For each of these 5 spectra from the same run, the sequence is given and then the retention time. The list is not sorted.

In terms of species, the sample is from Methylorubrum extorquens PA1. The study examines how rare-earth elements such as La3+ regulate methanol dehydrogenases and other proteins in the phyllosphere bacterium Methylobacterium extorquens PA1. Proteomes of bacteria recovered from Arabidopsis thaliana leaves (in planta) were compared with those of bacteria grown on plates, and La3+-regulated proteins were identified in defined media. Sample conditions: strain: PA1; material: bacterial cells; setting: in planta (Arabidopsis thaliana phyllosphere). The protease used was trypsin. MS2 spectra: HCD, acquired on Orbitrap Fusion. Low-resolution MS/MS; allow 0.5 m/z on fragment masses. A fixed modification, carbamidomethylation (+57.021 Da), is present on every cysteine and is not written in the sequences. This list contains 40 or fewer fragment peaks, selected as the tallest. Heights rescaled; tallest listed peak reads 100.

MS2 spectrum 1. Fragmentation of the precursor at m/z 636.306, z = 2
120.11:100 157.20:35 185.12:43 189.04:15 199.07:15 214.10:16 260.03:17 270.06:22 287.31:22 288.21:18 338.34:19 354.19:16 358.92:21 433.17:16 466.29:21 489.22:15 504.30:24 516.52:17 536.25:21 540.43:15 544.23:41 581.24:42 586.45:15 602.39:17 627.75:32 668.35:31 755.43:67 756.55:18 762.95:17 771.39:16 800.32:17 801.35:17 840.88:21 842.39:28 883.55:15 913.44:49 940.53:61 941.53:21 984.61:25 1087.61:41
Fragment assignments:
338.34 → y2 +YR
466.29 → y3 +Q
581.24 → y4 +D
668.35 → y5 +S
755.43 → y6 +S
883.55 → y7 +Q
940.53 → y8 +G
1087.61 → y9 +F
544.23 → y9^2
185.12 → b2 +LA
586.45 → b6-18
157.20 → a2 or y1-18
627.75 → precursor-18^2
120.11 → immonium F
756.55 → y6 M+1
941.53 → y8 M+1
Ranked matches:
- LAFGQSSDQYR 99%
RT: 39.0 min

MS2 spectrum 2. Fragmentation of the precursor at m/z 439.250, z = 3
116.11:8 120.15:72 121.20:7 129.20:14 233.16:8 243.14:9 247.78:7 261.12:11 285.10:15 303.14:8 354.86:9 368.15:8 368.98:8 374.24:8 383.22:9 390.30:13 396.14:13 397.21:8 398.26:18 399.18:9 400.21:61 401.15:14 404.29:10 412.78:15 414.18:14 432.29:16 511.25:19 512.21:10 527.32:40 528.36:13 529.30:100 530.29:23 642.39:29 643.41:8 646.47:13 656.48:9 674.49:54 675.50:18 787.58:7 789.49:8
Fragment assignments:
116.11 → y1 +P
400.21 → y3 +QR
529.30 → y4 +E
642.39 → y5 +L
789.49 → y6 +F
285.10 → b3 +KGV
398.26 → b4 +L
527.32 → b5 +E
674.49 → b6 +F
787.58 → b7 +L
383.22 → y3-17
511.25 → y4-18
120.15 → immonium F
401.15 → y3 M+1
528.36 → b5 M+1
530.29 → y4 M+1
643.41 → y5 M+1
675.50 → b6 M+1
Ranked matches:
- KGVLEFLEQRP 99%
RT: 62.2 min

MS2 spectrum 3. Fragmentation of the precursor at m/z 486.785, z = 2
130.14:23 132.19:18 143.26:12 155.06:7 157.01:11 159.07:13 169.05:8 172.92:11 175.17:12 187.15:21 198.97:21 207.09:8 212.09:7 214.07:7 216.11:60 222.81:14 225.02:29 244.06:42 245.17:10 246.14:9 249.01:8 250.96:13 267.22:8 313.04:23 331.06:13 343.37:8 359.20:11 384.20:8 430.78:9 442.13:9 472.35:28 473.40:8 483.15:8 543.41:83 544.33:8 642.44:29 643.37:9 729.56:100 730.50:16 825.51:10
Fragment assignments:
175.17 → y1 +R
246.14 → y2 +A
359.20 → y3 +L
472.35 → y4 +I
543.41 → y5 +A
642.44 → y6 +V
729.56 → y7 +S
244.06 → b2 +GW
331.06 → b3 +S
483.15 → b5-18
216.11 → a2
159.07 → immonium W
473.40 → y4 M+1
544.33 → y5 M+1
643.37 → y6 M+1
730.50 → y7 M+1
Ranked matches:
- GWSVAILAR 99%
RT: 66.2 min

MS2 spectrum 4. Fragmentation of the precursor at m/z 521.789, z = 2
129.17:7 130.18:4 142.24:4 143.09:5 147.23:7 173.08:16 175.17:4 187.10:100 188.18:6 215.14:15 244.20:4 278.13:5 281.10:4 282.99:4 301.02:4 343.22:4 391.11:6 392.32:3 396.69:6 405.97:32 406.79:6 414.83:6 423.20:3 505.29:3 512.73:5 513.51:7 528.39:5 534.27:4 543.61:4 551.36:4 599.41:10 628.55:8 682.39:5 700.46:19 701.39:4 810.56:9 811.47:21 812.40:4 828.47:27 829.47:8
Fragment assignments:
147.23 → y1 +K
278.13 → y2 +M
528.39 → y4 +HL
599.41 → y5 +A
700.46 → y6 +T
828.47 → y7 +Q
414.83 → y7^2
215.14 → b2 +TI
343.22 → b3 +Q
129.17 → y1-18
682.39 → y6-18
810.56 → y7-18
811.47 → y7-17
405.97 → y7-18^2
187.10 → a2
701.39 → y6 M+1
812.40 → y7-17 M+1
829.47 → y7 M+1
Ranked matches:
- TIQTAHLMK 99%
RT: 20.4 min

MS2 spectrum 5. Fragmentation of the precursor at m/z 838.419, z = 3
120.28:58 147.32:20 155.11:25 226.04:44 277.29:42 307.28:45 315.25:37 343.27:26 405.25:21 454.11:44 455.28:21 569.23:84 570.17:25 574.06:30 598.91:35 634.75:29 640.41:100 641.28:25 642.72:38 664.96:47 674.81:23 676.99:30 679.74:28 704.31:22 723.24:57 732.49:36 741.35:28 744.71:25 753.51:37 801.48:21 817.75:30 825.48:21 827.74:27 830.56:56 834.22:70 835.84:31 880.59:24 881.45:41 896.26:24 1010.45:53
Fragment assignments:
147.32 → y1 +K
307.28 → y2 +C
454.11 → y3 +F
569.23 → y4 +D
640.41 → y5 +A
753.51 → y6 +I
881.45 → y7 +Q
1010.45 → y8 +E
343.27 → b4
741.35 → b7 +WLV
155.11 → b2-18
120.28 → immonium F
570.17 → y4 M+1
641.28 → y5 M+1
Ranked matches:
- ATAVWLVENTSLAFEQIADFCK 99%
RT: 107.5 min